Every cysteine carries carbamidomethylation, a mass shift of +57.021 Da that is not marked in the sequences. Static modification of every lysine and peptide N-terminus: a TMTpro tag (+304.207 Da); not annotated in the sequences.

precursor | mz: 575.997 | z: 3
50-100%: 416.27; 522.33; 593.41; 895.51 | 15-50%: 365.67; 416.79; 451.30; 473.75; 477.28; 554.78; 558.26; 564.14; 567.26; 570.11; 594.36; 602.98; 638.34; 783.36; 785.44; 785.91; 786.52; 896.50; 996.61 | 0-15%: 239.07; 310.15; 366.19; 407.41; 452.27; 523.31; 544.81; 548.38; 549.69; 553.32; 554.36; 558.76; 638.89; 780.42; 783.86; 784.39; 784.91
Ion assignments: y1 (451.30), y2 (522.33), y3 (593.41), y4 2+ (365.67), y5 2+ (416.27), y6 2+ (473.75), b4 (780.42), b5 (895.51), b6 (996.61), b7 2+ (567.26), b8 2+ (602.98), y5-H2O 2+ (407.41), y6-H2O 3+ (310.15), b2-NH3 (548.38), b7-H2O 2+ (558.26), b9 2+ or y9 2+ (638.34), precursor-H2O 3+ (570.11), y2 13C (523.31), y3 13C (594.36), b5 13C (896.50)
Matches:
#1 FLSQN(+0.98)THAAK	near certain
Theoretical neutral mass: 1724.9707 Da; Share of listed intensity explained: 69%; Bonds covered: 6 of 9; Species: Streptomyces formicae; Precursor neutral mass: 1724.969 Da

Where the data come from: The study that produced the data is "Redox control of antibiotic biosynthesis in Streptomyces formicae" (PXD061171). Derived from Streptomyces formicae. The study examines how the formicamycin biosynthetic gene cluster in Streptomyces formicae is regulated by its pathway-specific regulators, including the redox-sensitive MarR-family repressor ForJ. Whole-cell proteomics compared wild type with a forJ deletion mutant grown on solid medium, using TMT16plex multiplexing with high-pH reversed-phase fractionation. Recorded for this sample: material: whole-cell biomass; medium: SFM agar; time: 5 days growth. The proteins were cleaved with trypsin. Measured on Orbitrap Eclipse (CID). Fragment m/z values are accurate only to about 0.5.